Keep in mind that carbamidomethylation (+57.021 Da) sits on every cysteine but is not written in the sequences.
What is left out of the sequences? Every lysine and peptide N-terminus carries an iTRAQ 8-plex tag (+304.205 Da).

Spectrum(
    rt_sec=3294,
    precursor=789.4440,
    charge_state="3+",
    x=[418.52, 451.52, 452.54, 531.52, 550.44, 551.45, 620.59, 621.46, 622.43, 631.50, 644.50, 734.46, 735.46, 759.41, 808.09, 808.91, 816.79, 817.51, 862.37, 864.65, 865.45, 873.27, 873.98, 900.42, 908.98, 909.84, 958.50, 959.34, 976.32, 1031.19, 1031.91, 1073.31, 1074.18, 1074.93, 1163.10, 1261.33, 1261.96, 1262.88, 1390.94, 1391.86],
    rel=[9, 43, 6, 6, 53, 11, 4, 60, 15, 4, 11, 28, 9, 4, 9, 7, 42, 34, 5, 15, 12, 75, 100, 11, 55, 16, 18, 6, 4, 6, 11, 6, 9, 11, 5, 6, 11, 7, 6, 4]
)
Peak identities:
- b1, 418.52
- y1, 451.52
- y1 iso1, 452.54
- b2, 531.52
- y2, 550.44
- y2 iso1, 551.45
- y3, 621.46
- y3 iso1, 622.43
- b8^2+, 631.50
- b3, 644.50
- y4, 734.46
- y4 iso1, 735.46
- b4, 759.41
- b11-H2O^2+, 808.09
- b11^2+, 816.79
- b12-H2O^2+, 864.65
- b12^2+, 873.27
- b13-H2O^2+ or b13-NH3^2+, 900.42
- b13^2+, 908.98
- b14^2+ or y6-H2O, 958.50
- b8, 1261.96
- b8 iso1, 1262.88
- b9, 1390.94
- b9 iso1, 1391.86
What it could be:
* LLLDCQDVENQLAVK: 99%
Modified residues: only the fixed ones
Theoretical neutral mass: 2365.3137 Da
Mass error: -1.5 ppm
Share of listed intensity explained: 68%
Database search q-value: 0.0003
Neutral mass: 2365.310 Da

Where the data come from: The biological source of the sample is Rattus rattus. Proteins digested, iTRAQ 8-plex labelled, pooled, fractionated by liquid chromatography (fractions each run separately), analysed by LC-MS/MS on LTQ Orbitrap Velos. The sample: material: INS-1E insulinoma cells; strain: INS-1E. Digestion enzyme: trypsin. Fragment spectra were generated by CID and measured on LTQ Orbitrap Velos. Expect fragment mass errors of up to 0.5 m/z.